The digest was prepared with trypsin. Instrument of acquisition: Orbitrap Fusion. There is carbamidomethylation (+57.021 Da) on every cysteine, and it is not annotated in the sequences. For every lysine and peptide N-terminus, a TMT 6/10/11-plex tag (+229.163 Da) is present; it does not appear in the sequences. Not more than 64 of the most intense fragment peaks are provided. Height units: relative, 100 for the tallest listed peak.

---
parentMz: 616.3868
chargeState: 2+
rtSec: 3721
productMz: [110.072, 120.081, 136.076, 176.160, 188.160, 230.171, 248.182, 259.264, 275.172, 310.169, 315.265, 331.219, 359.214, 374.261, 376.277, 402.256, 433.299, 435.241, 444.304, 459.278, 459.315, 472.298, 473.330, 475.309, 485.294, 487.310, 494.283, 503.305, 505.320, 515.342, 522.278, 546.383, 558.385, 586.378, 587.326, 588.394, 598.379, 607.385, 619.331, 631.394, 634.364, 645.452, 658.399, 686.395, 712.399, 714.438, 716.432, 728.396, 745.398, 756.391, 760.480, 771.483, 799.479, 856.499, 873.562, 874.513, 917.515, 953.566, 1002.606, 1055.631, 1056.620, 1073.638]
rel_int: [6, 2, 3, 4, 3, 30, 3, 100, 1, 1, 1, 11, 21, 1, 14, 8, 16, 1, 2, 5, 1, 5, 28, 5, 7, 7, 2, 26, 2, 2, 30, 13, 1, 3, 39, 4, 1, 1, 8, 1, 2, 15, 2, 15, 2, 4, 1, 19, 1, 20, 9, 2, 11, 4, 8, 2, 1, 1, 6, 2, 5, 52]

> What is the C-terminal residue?
K, that is, lysine.

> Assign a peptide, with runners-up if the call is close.
  ELDVLGK - 0.99

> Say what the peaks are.
b3 at 587.326, cleaved tag at 230.171, b1 at 359.214, y2 at 433.299, b4 at 686.395, y4 at 645.452, y1 at 376.277, y3 at 546.383, b5 at 799.479, a1 at 331.219, y5 at 760.480, y6 at 873.562, b2 at 472.298, b6 at 856.499, a2 at 444.304, a4 at 658.399, a5 at 771.483, parent-H2O²⁺ at 607.385

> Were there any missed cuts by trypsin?
None.

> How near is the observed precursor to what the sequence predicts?
With a calculated m/z of 616.3867, the error comes to +0.1 ppm.

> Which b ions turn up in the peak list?
b1, b2, b3, b4, b5 and b6.

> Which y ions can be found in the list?
y1, y2, y3, y4, y5 and y6.